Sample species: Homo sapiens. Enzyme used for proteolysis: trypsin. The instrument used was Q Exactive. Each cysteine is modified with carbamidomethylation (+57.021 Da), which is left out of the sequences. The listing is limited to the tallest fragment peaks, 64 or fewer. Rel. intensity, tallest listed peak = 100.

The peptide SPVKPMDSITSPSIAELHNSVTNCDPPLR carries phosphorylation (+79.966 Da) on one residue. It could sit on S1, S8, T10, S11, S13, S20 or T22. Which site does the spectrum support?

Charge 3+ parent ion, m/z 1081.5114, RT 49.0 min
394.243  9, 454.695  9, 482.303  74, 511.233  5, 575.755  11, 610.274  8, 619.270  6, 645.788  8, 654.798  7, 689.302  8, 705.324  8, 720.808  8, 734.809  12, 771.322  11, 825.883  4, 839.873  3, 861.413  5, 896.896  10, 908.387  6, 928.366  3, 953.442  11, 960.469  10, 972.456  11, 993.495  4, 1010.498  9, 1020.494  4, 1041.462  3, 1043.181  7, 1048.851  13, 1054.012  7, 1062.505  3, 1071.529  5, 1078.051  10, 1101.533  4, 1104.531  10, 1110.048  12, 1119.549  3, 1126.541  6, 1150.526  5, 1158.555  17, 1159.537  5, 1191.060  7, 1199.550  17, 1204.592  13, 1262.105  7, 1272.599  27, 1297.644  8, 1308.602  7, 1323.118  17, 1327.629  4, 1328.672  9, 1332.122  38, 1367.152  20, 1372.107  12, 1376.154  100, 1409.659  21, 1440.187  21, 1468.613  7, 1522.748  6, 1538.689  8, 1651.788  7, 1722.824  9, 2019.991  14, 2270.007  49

Localization to S1 is in line with y22^2 at 1204.592, y25^2 at 1376.154 and y26^2 at 1440.187; localization to S8 is not. Checked against y22^2 at 1204.592, y25^2 at 1376.154 and y26^2 at 1440.187: S1 fits, no fit for T10. S1 accounts for y22^2 at 1204.592, y25^2 at 1376.154 and y26^2 at 1440.187, which S11 cannot do. The modification is located at S1, i.e. S(+79.97)PVKPMDSITSPSIAELHNSVTNCDPPLR.

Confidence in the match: 0.99
Peak labels: 1376.15 [y25^2], 482.30 [y4], 1332.12 [b25-H3PO4^2], 1272.60 [y11], 1409.66 [y12], 1440.19 [y26^2], 1367.15 [y25-H2O^2], 1158.56 [y10], 2019.99 [y18], 1048.85 [precursor-H3PO4^3], 1204.59 [y22^2], 1372.11 [b25-H2O^2], 953.44 [y17-NH3^2], 972.46 [y8], 1104.53 [y20^2], 960.47 [y26^3], 1722.82 [y15], 1010.50 [y18^2], 394.24 [b4-H3PO4], 705.32 [y12^2], 1651.79 [y14], 1054.01 [y19^2], 1262.11 [y23^2], 1522.75 [y13], 1071.53 [y9], 993.50 [y27^3], 1327.63 [y24^2]